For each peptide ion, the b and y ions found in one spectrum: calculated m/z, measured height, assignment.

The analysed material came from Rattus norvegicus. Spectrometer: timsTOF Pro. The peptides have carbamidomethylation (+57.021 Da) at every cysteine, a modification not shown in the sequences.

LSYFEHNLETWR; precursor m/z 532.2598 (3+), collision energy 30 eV
MZ 462.246 INT 37 "y3", MZ 478.241 INT 55 "y7++", MZ 542.762 INT 44 "y8++", MZ 591.289 INT 28 "y4", MZ 616.296 INT 47 "y9++", MZ 697.828 INT 51 "y10++",
MZ 704.373 INT 39 "y5", MZ 741.344 INT 62 "y11++", MZ 818.416 INT 100 "y6", MZ 891.400 INT 30 "b7", MZ 955.474 INT 47 "y7", MZ 1084.517 INT 24 "y8",
MZ 1231.585 INT 38 "y9"

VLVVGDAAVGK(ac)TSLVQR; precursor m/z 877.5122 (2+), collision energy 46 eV
MZ 213.160 INT 54 "b2", MZ 303.178 INT 28 "y2", MZ 312.228 INT 82 "b3", MZ 402.246 INT 25 "y3", MZ 411.297 INT 21 "b4", MZ 468.318 INT 24 "b5",
MZ 515.330 INT 27 "y4", MZ 583.345 INT 41 "b6", MZ 602.362 INT 20 "y5", MZ 654.382 INT 21 "b7", MZ 703.410 INT 33 "y6", MZ 725.419 INT 38 "b8",
MZ 824.488 INT 4 "b9", MZ 873.515 INT 31 "y7", MZ 881.509 INT 11 "b10", MZ 930.537 INT 100 "y8", MZ 1029.605 INT 37 "y9", MZ 1051.615 INT 15 "b11",
MZ 1100.642 INT 37 "y10", MZ 1152.662 INT 23 "b12", MZ 1171.679 INT 18 "y11", MZ 1286.706 INT 16 "y12", MZ 1343.728 INT 17 "y13", MZ 1442.796 INT 24 "y14"

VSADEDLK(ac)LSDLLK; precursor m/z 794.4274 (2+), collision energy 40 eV
MZ 258.145 INT 11 "b3", MZ 260.197 INT 26 "y2", MZ 373.172 INT 18 "b4", MZ 373.281 INT 20 "y3", MZ 488.308 INT 20 "y4", MZ 502.214 INT 16 "b5",
MZ 575.340 INT 100 "y5", MZ 617.241 INT 20 "b6", MZ 688.424 INT 28 "y6", MZ 730.325 INT 16 "b7", MZ 858.529 INT 42 "y7", MZ 900.431 INT 22 "b8",
MZ 971.614 INT 21 "y8", MZ 1013.515 INT 15 "b9", MZ 1086.641 INT 11 "y9", MZ 1100.547 INT 13 "b10", MZ 1215.574 INT 8 "b11", MZ 1215.683 INT 12 "y10",
MZ 1328.658 INT 6 "b12", MZ 1330.710 INT 9 "y11", MZ 1488.779 INT 7 "y13"

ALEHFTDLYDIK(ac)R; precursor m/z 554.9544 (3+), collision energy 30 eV
MZ 287.171 INT 33 "y4++", MZ 345.224 INT 37 "y2", MZ 407.690 INT 34 "b7++", MZ 451.230 INT 24 "b4", MZ 458.309 INT 44 "y3", MZ 545.764 INT 28 "b9++",
MZ 573.336 INT 100 "y4", MZ 598.298 INT 38 "b5", MZ 675.346 INT 26 "y10++", MZ 699.346 INT 30 "b6", MZ 736.399 INT 68 "y5", MZ 739.867 INT 37 "y11++",
MZ 796.409 INT 25 "y12++", MZ 814.373 INT 61 "b7", MZ 849.483 INT 27 "y6", MZ 927.457 INT 44 "b8", MZ 964.510 INT 26 "y7", MZ 1065.557 INT 30 "y8",
MZ 1090.520 INT 4 "b9", MZ 1205.547 INT 21 "b10", MZ 1212.626 INT 7 "y9"

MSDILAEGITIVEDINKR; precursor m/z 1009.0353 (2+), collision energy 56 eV
MZ 219.080 INT 84 "b2", MZ 417.257 INT 58 "y3", MZ 447.191 INT 100 "b4", MZ 530.341 INT 73 "y4", MZ 560.275 INT 34 "b5", MZ 631.312 INT 53 "b6",
MZ 645.368 INT 54 "y5", MZ 760.355 INT 68 "b7", MZ 774.410 INT 7 "y6", MZ 817.376 INT 68 "b8", MZ 873.479 INT 37 "y7", MZ 986.563 INT 45 "y8",
MZ 1087.611 INT 54 "y9", MZ 1200.695 INT 14 "y10", MZ 1243.660 INT 26 "b12", MZ 1257.716 INT 7 "y11", MZ 1386.759 INT 17 "y12", MZ 1457.796 INT 16 "y13",
MZ 1570.880 INT 48 "y14"

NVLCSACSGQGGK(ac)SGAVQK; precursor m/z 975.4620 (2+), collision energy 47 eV
MZ 214.119 INT 46 "b2", MZ 275.171 INT 41 "y2", MZ 327.203 INT 28 "b3", MZ 374.240 INT 46 "y3", MZ 445.277 INT 56 "y4", MZ 487.233 INT 33 "b4",
MZ 502.298 INT 50 "y5", MZ 574.265 INT 34 "b5", MZ 589.330 INT 45 "y6", MZ 645.302 INT 26 "b6", MZ 759.436 INT 33 "y7", MZ 805.333 INT 7 "b7",
MZ 816.457 INT 62 "y8", MZ 873.479 INT 100 "y9", MZ 892.365 INT 30 "b8", MZ 949.387 INT 21 "b9", MZ 1001.537 INT 5 "y10", MZ 1058.559 INT 43 "y11",
MZ 1077.445 INT 35 "b10", MZ 1134.467 INT 7 "b11", MZ 1145.591 INT 22 "y12", MZ 1191.488 INT 7 "b12", MZ 1305.622 INT 20 "y13", MZ 1361.594 INT 20 "b13",
MZ 1376.659 INT 35 "y14", MZ 1463.691 INT 58 "y15", MZ 1505.647 INT 28 "b15", MZ 1623.721 INT 27 "y16"

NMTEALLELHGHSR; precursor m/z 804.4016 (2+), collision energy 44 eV
MZ 347.138 INT 41 "b3", MZ 456.231 INT 100 "y4", MZ 547.218 INT 64 "b5", MZ 706.374 INT 97 "y6", MZ 835.417 INT 64 "y7", MZ 902.429 INT 76 "b8",
MZ 948.501 INT 85 "y8", MZ 1061.585 INT 73 "y9", MZ 1261.665 INT 50 "y11"

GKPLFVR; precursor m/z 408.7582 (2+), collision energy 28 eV
MZ 186.124 INT 2 "b2", MZ 274.187 INT 6 "y2", MZ 283.176 INT 1 "b3", MZ 396.261 INT 1 "b4", MZ 421.256 INT 40 "y3", MZ 534.340 INT 52 "y4",
MZ 543.329 INT 1 "b5", MZ 631.393 INT 100 "y5", MZ 759.488 INT 1 "y6"

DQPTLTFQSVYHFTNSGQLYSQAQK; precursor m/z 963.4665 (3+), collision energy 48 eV
MZ 346.208 INT 43 "y3", MZ 419.227 INT 34 "y7++", MZ 561.299 INT 100 "y5", MZ 612.304 INT 69 "y11++", MZ 656.325 INT 39 "b6", MZ 962.447 INT 39 "b17++",
MZ 965.505 INT 53 "y8", MZ 979.474 INT 76 "y17++", MZ 1022.527 INT 45 "y9", MZ 1117.552 INT 39 "b10", MZ 1167.561 INT 28 "y20++", MZ 1224.103 INT 17 "y21++",
MZ 1274.627 INT 57 "y22++", MZ 1280.616 INT 43 "b11", MZ 1323.153 INT 79 "y23++", MZ 1324.649 INT 45 "y12"